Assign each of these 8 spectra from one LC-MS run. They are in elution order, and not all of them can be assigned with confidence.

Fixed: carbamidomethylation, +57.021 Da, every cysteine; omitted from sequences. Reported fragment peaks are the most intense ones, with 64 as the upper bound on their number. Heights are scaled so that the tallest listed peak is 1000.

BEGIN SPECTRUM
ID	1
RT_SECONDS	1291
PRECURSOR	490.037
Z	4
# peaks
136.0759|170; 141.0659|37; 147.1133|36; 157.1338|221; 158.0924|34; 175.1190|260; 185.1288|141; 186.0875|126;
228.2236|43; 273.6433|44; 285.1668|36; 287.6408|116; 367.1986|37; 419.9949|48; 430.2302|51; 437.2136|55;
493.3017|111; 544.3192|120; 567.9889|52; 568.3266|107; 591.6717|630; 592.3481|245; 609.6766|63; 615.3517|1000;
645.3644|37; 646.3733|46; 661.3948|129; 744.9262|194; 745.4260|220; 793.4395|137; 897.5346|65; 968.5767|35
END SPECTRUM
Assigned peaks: 175.1190 (y1 +R) | 493.3017 (y8^2) | 744.9262 (y13^2) | 567.9889 (y15^3 +GR) | 591.6717 (y16^3 +A) | 615.3517 (y17^3 +A) | 185.1288 (b2 +LA) | 158.0924 (y1-NH3) | 897.5346 (y7-NH3) | 968.5767 (y8-NH3) | 745.4260 (b15-NH3^2) | 157.1338 (a2) | 285.1668 (internal AGR) | 367.1986 (internal PAPT) | 136.0759 (Imm-Y)
First choice: LAAGRPAPTHAPRPLYLR
Match confidence: probable, 90%
Elemental formula: C89H145N29O21; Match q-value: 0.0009; Measured neutral mass: 1956.119 Da

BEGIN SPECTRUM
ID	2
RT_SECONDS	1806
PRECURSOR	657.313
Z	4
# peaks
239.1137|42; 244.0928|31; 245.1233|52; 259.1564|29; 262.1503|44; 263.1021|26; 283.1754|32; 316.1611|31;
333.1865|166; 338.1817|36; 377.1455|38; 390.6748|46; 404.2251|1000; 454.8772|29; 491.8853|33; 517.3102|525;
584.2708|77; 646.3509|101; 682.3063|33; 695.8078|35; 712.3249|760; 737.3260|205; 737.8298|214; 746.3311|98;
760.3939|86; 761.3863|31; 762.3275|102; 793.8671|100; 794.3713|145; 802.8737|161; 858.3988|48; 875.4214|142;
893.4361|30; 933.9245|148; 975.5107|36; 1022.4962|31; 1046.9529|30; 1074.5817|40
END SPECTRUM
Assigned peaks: 262.1503 (y2 +SR) | 333.1865 (y3 +A) | 404.2251 (y4 +A) | 517.3102 (y5 +I) | 259.1564 (y5^2) | 646.3509 (y6 +E) | 760.3939 (y7 +N) | 875.4214 (y8 +D) | 1022.4962 (y9 +F) | 712.3249 (b8) | 695.8078 (b14^2) | 746.3311 (b15^2 +T) | 802.8737 (b16^2 +L) | 933.9245 (b18^2 +FD) | 245.1233 (y2-NH3) | 316.1611 (y3-NH3) | 858.3988 (y8-NH3) | 737.3260 (b15-H2O^2) | 793.8671 (b16-H2O^2) | 794.3713 (b16-NH3^2) | 1046.9529 (b20-NH3^2) | 244.0928 (internal NE) | 263.1021 (internal FD) | 283.1754 (internal GPK) | 377.1455 (internal FDN) | 737.8298 (b15-H2O^2 iso1)
First choice: GAGPKEGDPHSHGYTLFDNEIAASR
Match confidence: probable, 90%
Elemental formula: C113H168N34O39; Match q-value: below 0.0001; Measured neutral mass: 2625.223 Da

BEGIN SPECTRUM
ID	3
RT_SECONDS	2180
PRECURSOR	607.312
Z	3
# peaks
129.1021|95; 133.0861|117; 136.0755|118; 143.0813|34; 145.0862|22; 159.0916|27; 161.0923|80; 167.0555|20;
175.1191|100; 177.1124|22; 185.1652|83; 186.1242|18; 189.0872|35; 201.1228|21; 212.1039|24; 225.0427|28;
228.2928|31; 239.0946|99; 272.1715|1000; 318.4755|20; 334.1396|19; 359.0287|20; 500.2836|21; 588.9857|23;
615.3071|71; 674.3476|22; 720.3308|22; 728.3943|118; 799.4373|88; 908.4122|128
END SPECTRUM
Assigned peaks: 175.1191 (y1 +R) | 272.1715 (y2 +P) | 500.2836 (y4 +ID) | 615.3071 (y5 +D) | 728.3943 (y6 +L) | 799.4373 (y7 +A) | 189.0872 (b2 +ST) | 908.4122 (b9) | 334.1396 (b3-H2O) | 161.0923 (a2) | 186.1242 (internal GK) | 136.0755 (Imm-Y)
First choice: STYGKEGANLALDIDPR
Match confidence: secure, 99%
Elemental formula: C78H126N22O28; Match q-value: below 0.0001; Measured neutral mass: 1818.914 Da

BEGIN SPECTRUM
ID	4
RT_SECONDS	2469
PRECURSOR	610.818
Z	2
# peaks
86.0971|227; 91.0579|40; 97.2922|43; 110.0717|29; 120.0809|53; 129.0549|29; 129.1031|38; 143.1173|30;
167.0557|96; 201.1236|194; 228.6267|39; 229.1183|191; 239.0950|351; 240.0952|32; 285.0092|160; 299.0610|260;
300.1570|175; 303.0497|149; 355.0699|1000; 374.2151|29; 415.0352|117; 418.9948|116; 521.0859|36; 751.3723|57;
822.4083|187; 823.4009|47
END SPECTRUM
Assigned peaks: 374.2151 (y4) | 751.3723 (y7 +TFE) | 822.4083 (y8 +A) | 229.1183 (b2 +DL) | 300.1570 (b3 +A) | 201.1236 (a2) | 86.0971 (Imm-L/I) | 120.0809 (Imm-F)
First choice: DLAVATFEAAGR
Match confidence: probable, 90%
Elemental formula: C53H85N15O18; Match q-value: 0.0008; Measured neutral mass: 1219.621 Da

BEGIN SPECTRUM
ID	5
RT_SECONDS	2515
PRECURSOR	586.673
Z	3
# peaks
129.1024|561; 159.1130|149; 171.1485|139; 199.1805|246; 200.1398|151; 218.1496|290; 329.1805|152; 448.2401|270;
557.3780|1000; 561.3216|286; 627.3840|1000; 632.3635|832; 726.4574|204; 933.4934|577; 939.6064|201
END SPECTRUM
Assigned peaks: 218.1496 (y2 +AK) | 448.2401 (y4 +TE) | 561.3216 (y5 +L) | 632.3635 (y6 +A) | 933.4934 (y9 +DSV) | 200.1398 (b2 +AK) | 627.3840 (b7) | 726.4574 (b8 +V) | 129.1024 (y1-H2O) | 329.1805 (y3-H2O)
First choice: AKAGSLVVVDSVALTEAK
Match confidence: probable, 90%
Elemental formula: C77H136N20O26; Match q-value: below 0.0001; Measured neutral mass: 1756.997 Da

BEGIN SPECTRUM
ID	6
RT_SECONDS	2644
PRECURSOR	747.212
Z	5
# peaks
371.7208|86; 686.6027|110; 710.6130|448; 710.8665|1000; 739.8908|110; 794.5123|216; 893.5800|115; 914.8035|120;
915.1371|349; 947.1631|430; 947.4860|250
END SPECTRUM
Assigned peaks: 739.8908 (y13^2) | 914.8035 (y25^3) | 947.1631 (y26^3 +P) | 794.5123 (b8) | 893.5800 (b9 +V) | 915.1371 (y25^3 iso1)
First choice: VVSKAPLVVPPDYALRPPAPGEPRPQELQPESAAR
Match confidence: uncertain, 60%
Measured neutral mass: 3731.024 Da

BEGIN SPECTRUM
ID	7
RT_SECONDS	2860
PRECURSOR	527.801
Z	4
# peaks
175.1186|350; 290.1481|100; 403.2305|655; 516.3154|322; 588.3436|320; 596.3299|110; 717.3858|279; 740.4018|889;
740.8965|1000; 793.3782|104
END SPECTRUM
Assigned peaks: 175.1186 (y1 +R) | 290.1481 (y2 +D) | 403.2305 (y3 +I) | 516.3154 (y4 +I) | 740.4018 (b14^2) | 596.3299 (b11-NH3^2)
First choice: IRPGLADDRITVGDIIIDR
Match confidence: probable, 90%
Elemental formula: C91H158N28O29; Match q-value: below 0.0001; Measured neutral mass: 2107.175 Da

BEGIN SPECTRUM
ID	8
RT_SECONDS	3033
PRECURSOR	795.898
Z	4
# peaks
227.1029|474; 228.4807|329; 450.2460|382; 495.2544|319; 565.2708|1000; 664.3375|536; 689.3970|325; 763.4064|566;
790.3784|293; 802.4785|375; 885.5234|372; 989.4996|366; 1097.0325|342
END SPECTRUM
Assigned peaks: 450.2460 (y4) | 565.2708 (y5 +D) | 664.3375 (y6 +V) | 763.4064 (y7 +V) | 989.4996 (y9 +PE) | 495.2544 (y9^2) | 689.3970 (b6) | 802.4785 (b7 +I) | 227.1029 (internal PE)
First choice: (-17.03)-QLTHLLIYNNGEHPHQAQNPEVVDFAGR
Match confidence: probable, 90%
Elemental formula: C141H210N42O43; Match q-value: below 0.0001; Measured neutral mass: 3179.563 Da

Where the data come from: Material from Caulobacter vibrioides was analysed. Formaldehyde-crosslinked cells grown in M2G with xylose were lysed (French press, Triton X-100), anti-FLAG magnetic bead pull-down, on-bead trypsin digestion, C18 cleanup, LC-MS/MS on Q Exactive Plus. Peptides were produced with trypsin as the protease. Fragmentation was carried out by HCD, with Q Exactive Plus as the instrument.